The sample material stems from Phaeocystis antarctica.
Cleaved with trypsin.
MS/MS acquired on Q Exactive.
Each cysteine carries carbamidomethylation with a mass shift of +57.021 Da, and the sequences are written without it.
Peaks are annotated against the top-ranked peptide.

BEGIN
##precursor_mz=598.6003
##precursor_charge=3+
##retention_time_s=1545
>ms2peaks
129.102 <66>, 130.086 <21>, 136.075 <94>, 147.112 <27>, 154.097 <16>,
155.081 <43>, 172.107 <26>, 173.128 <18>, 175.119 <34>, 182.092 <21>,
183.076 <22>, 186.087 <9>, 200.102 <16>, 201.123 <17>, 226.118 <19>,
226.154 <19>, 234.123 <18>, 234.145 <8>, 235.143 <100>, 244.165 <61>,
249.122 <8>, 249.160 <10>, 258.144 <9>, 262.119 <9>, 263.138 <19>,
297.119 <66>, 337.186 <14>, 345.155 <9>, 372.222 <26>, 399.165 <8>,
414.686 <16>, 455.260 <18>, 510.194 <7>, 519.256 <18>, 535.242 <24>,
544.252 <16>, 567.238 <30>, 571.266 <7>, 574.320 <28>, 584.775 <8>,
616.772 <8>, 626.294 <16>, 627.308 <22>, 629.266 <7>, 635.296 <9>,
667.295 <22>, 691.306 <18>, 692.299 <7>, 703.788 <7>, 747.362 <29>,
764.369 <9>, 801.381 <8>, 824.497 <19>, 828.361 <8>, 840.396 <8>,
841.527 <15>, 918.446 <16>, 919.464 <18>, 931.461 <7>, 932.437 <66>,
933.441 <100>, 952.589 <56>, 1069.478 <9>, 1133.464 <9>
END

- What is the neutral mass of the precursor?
  From (m/z − 1.00728) × 3 we get 1792.779 Da.

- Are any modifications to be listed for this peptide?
  Yes, the peptide carries oxidation on M9 and oxidation on M13.

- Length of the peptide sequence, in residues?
  It contains 16 residues.

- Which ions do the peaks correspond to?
  y1 147.112, y3 372.222, y4 519.256, y6 691.306, y7 828.361, y7^2 414.686, y10 1133.464, y10^2 567.238, y11^2 616.772, y12^2 667.295, b2 200.102, y1-H2O 129.102, y1-NH3 130.086, y2-NH3 258.144, y4-CH4SO 455.260, y6-CH4SO 627.308, y7-CH4SO 764.369, y10-CH4SO^2 535.242, y11-CH4SO^2 584.775, y12-CH4SO^2 635.296, b2-H2O 182.092, b2-NH3 183.076, b3-NH3 297.119, b5-H2O 544.252, b8-H2O 801.381, b12-H2O^2 629.266, a2 172.107

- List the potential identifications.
  QANFTVSAM(+15.99)HGDM(+15.99)PQK (confidence 0.98)

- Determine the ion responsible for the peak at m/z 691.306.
  It is y6 at m/z 691.306: the last 6 residues (GDMPQK), charge 1+.

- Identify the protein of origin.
  RNA helicase (PANT1444_LOCUS2706, A0A7S0E1Y7), residues 286 to 301.